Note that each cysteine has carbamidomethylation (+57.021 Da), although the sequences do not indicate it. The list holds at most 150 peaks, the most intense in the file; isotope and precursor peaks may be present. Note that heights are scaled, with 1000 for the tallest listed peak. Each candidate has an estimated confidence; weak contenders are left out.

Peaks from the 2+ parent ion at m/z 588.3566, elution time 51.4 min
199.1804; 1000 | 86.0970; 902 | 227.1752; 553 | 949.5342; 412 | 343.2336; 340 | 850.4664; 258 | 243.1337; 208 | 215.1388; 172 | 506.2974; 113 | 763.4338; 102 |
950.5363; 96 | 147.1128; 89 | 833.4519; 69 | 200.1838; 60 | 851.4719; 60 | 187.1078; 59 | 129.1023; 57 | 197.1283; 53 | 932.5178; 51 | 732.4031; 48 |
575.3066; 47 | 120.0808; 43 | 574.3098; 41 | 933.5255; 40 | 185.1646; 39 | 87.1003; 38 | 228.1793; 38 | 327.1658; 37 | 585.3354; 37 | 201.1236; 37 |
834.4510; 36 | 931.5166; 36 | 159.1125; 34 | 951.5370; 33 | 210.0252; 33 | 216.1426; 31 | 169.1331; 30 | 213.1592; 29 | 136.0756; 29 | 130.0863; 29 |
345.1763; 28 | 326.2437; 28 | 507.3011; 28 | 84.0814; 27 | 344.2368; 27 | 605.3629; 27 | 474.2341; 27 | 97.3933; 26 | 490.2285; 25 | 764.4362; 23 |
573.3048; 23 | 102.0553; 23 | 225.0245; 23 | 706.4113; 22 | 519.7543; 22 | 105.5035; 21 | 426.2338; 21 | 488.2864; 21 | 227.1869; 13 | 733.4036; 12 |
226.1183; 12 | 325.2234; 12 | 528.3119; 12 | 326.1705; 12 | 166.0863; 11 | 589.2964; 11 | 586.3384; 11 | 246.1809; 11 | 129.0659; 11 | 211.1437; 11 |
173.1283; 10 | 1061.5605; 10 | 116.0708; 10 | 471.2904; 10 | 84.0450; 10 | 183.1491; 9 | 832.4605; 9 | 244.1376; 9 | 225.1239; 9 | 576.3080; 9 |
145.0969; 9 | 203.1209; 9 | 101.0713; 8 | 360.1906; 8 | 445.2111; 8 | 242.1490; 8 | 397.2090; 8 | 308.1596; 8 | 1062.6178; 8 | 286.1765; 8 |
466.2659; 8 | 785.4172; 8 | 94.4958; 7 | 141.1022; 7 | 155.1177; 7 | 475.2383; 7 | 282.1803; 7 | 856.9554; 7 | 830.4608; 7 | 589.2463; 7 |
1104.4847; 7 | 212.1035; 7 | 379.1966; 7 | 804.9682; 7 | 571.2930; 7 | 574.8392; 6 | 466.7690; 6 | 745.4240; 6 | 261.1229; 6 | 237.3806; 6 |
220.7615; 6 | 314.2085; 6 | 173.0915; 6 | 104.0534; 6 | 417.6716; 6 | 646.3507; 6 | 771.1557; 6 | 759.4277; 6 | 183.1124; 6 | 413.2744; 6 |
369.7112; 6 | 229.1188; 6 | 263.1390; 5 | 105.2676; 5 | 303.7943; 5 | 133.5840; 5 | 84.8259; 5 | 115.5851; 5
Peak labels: 199.1804 (a2) | 86.0970 (immonium L/I) | 227.1752 (b2) | 949.5342 (y9) | 343.2336 (y3) | 850.4664 (y8) | 506.2974 (y4) | 763.4338 (y7) | 950.5363 (y9 13C) | 147.1128 (y1) | 200.1838 (a2 13C) | 851.4719 (y8 13C) | 187.1078 (internal VS) | 129.1023 (y1-H2O) | 197.1283 (internal PV) | 185.1646 (internal IV-CO) | 87.1003 (immonium L/I 13C) | 228.1793 (b2 13C) | 201.1236 (internal TV) | 931.5166 (y9-H2O) | 159.1125 (internal VS-CO) | 951.5370 (y9 13C2) | 169.1331 (internal PV-CO) | 213.1592 (internal IV) | 136.0756 (immonium Y) | 130.0863 (y1-NH3) | 345.1763 (internal VSGT) | 326.2437 (b3) | 507.3011 (y4 13C) | 84.0814 (immonium K-NH3) | 344.2368 (y3 13C) | 605.3629 (y5) | 764.4362 (y7 13C) | 706.4113 (y6) | 488.2864 (y4-H2O) | 325.2234 (y3-H2O) | 246.1809 (y2) | 173.1283 (internal TV-CO) | 832.4605 (y8-H2O) | 360.1906 (internal VYP) | 1062.6178 (y10) | 466.2659 (y9-H2O^2) | 466.7690 (y9-H2O^2 13C) | 745.4240 (y7-H2O) | 261.1229 (internal YP) | 183.1124 (internal TV-H2O) | 413.2744 (b4) | 263.1390 (internal VY)
Peptide: LIVSGTVYPVK
Assignment confidence: confident
Formula: C56H94N12O15 | Share of listed intensity explained: 76% | Measured neutral mass: 1174.699 Da | Residues the ladder does not order: none

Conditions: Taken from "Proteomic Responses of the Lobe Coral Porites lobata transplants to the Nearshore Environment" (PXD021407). Sampled organism(s): Porites lobata. The sample: material: coral fragment; extract: host S9 post-mitochondrial protein fraction, tryptic digest. Protease for the digest: trypsin. Spectra were recorded on Q Exactive using HCD fragmentation.